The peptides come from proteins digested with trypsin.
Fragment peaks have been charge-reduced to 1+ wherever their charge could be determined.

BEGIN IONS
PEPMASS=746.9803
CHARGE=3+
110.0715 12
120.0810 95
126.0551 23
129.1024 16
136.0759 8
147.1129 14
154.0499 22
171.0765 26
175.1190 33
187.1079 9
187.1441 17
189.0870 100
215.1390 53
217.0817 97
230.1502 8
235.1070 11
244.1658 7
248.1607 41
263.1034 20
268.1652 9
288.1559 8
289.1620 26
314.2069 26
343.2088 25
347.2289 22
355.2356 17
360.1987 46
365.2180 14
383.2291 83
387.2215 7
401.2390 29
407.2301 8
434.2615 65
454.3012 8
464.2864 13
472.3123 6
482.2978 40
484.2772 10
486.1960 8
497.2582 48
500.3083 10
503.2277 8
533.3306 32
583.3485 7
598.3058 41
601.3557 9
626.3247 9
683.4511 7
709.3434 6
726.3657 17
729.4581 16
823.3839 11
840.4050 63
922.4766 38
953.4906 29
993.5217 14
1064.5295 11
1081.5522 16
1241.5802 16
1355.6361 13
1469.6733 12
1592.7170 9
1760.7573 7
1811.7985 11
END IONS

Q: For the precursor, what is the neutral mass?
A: 2237.919 Da, which is the difference m/z − 1.00728 multiplied by 3.

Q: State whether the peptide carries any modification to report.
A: Yes, the peptide has oxidation on M7 and carbamidomethylation on C10.

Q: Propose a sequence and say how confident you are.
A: SEFDSGM(ox)NNC(cam)QLNQTHANR
Posterior probability: 99%

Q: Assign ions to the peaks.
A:
immonium H 110.0715
immonium F 120.0810
y1 175.1190
a2 189.0870
b2 217.0817
internal FD-CO 235.1070
internal FD 263.1034
y2 289.1620
y3 360.1987
y4 497.2582
y5 598.3058
y6-NH3 709.3434
y6 726.3657
y7-NH3 823.3839
y7 840.4050
y8 953.4906
y9-NH3 1064.5295
y9 1081.5522
y10 1241.5802
y11 1355.6361
y12 1469.6733
y15 1760.7573

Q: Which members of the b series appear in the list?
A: b2.

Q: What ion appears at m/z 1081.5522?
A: The ion at m/z 1081.5522 is y9, corresponding to the last 9 residues (QLNQTHANR), charge 1+.